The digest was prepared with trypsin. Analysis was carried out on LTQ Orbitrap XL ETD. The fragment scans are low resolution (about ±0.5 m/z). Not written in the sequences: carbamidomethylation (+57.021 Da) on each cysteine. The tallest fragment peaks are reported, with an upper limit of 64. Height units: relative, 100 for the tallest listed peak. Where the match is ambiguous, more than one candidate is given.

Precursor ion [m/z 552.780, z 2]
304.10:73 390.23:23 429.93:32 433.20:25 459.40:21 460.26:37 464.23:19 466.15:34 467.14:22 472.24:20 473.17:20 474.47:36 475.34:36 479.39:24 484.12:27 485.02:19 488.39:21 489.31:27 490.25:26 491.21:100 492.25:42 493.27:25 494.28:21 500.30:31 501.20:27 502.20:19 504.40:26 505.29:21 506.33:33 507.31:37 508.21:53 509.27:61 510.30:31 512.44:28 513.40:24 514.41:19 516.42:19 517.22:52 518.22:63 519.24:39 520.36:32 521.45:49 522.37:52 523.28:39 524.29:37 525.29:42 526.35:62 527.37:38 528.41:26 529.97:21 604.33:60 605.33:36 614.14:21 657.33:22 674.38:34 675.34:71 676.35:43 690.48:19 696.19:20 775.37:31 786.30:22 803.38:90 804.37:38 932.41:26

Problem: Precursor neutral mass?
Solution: 1103.545 Da, which is the difference m/z − 1.00728 multiplied by 2.

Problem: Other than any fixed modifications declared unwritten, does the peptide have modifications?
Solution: No.

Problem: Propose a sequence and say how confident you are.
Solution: ADNEAITAATK
Confidence in the match: very high, 99%

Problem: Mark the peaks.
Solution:
y5: 491.21
y7: 675.34
y6: 604.33
y10++: 517.22
y5 isotope: 492.25
y8: 804.37
b4: 429.93
b5-NH3: 484.12
y4: 390.23
y7-H2O: 657.33
b8: 786.30
b6: 614.14
y5-H2O or a5: 473.17

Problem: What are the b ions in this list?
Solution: b4, b6 and b8.

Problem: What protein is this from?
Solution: Citrate synthase (TCDM_02367, V5BWC7), residues 141 to 151.